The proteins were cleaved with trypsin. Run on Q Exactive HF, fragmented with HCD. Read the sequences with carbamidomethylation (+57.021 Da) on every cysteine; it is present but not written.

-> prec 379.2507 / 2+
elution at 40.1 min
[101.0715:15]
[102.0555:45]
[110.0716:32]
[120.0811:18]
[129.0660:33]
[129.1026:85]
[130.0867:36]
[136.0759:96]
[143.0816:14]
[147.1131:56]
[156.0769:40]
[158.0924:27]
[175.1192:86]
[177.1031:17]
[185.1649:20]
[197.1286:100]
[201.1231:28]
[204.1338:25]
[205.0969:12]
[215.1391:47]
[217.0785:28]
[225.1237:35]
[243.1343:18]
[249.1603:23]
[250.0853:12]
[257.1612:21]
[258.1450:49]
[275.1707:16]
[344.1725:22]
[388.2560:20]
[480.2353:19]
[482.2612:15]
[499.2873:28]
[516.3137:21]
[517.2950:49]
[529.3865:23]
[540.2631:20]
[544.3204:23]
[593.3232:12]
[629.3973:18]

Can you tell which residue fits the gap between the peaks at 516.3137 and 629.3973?
The gap amounts to 113.0836; the matching residue is leucine or isoleucine (L/I) at residue mass 113.0841.

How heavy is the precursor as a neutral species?
756.487 Da, calculated as (m/z − 1.00728) × 2.

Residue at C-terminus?
Lysine, i.e. K.

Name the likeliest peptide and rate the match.
KLIGAQK (prob. 95%)

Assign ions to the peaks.
Q immonium = 101.0715; y1-H2O = 129.1026; y1-NH3 = 130.0867; y1 = 147.1131; y2-H2O = 257.1612; y2-NH3 = 258.1450; y2 = 275.1707; y5-NH3 = 499.2873; y5 = 516.3137; y6 = 629.3973